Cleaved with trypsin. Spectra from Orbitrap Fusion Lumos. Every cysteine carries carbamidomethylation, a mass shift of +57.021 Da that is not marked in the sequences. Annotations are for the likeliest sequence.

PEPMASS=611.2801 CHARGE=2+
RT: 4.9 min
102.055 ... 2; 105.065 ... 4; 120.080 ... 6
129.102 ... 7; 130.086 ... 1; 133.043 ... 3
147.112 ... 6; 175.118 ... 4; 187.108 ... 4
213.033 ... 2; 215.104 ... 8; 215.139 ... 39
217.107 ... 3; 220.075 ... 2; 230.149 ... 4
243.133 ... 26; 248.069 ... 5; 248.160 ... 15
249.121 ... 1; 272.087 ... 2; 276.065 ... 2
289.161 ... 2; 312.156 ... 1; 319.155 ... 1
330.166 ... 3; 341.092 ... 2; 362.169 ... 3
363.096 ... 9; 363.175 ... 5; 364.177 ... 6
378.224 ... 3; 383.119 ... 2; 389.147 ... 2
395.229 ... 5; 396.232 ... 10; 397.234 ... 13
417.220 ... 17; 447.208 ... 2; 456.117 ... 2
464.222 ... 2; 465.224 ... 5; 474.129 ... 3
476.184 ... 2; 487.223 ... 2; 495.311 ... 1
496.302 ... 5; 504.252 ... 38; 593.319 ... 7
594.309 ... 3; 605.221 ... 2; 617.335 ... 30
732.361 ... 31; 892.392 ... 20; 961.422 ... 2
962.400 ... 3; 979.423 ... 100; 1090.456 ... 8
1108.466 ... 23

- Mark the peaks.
  175.118 [y1]; 289.161 [y2]; 417.220 [y4]; 504.252 [y5]; 617.335 [y6]; 732.361 [y7]; 892.392 [y8]; 979.423 [y9]; 1108.466 [y10]; 243.133 [b2]; 330.166 [b3]; 605.221 [b5]; 487.223 [y5-NH3]; 961.422 [y9-H2O]; 962.400 [y9-NH3]; 1090.456 [y10-H2O]; 312.156 [b3-H2O]; 215.139 [a2]; 220.075 [internal SC-CO]; 248.069 [internal SC]; 276.065 [internal CD]; 363.096 [internal SCD]; 389.147 [internal CDL]; 102.055 [imm(E)]; 133.043 [imm(C(cam))]

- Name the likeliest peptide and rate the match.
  {"IESCDLSGANR": "99%"}

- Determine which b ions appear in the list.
  b2, b3 and b5.